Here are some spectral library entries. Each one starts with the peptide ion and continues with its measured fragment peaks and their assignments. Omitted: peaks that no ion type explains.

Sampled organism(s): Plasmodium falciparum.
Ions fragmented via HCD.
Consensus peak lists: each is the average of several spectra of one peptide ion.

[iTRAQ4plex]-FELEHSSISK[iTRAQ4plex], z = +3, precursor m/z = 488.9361
1) 110.07, 999 H immonium
2) 145.11, 203 whole tag
3) 173.13, 39 int. SI-CO
4) 201.12, 22 int. SI
5) 207.09, 19 int. HS-H2O
6) 215.14, 22 int. EL-CO
7) 225.10, 38 int. HS
8) 243.13, 18 int. EL
9) 249.10, 27 int. EH-H2O
10) 264.18, 27 a1
11) 267.11, 36 int. EH
12) 291.22, 388 y1
13) 292.18, 78 b1
14) 360.24, 37 y2-H2O
15) 378.25, 616 y2
16) 391.70, 16 b5-H2O²⁺
17) 392.73, 59 y6-H2O²⁺
18) 400.71, 219 b5²⁺
19) 401.73, 20 y6²⁺
20) 421.22, 249 b2
21) 435.22, 93 b6-H2O²⁺
22) 444.22, 77 b6²⁺
23) 478.74, 64 b7-H2O²⁺
24) 482.93, 133 precursor-H2O³⁺
25) 491.33, 161 y3
26) 506.31, 52 a3
27) 534.31, 238 b3
28) 560.35, 25 y4-H2O
29) 578.37, 240 y4
30) 635.35, 50 a4
31) 647.39, 35 y5-H2O
32) 663.35, 416 b4
33) 665.40, 228 y5
Match confidence: very high, 99%